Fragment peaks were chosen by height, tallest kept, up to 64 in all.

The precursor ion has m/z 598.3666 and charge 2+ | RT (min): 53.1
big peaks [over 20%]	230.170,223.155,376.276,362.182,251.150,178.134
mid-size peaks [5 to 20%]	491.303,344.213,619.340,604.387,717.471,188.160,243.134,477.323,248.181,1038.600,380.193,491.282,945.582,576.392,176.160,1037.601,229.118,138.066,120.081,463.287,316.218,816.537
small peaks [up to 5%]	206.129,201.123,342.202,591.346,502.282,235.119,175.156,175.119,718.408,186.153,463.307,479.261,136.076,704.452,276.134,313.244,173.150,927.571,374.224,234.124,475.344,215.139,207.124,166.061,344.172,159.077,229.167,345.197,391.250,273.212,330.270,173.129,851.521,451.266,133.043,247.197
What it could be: {"HIEVLIDK(+229.16)": "confident"}
Molecular formula: C52[13C]4H95N12[15N]O15 | Theoretical neutral mass: 1194.7175 Da | Cleavages seen: 6 of 7
Annotation: int(EV-CO) 201.123, int(IE-CO) 215.139, a2 223.155, int(EV) 229.118, intact tag 230.170, int(IE) 243.134, b2 251.150, int(IEV) 342.202, b6-H2O^2+ 344.213, b3-H2O 362.182, y1 376.276, b3 380.193, a4 451.266, b4 479.261, y2 491.303, y3 604.387, y4 717.471, y5 816.537, y6-H2O 927.571, y6 945.582

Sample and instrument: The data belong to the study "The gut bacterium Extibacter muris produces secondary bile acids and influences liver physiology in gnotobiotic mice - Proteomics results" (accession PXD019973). Source species: Mus musculus. Sample details: material: liver. The digestion used trypsin. Acquisition was done on Q Exactive HF.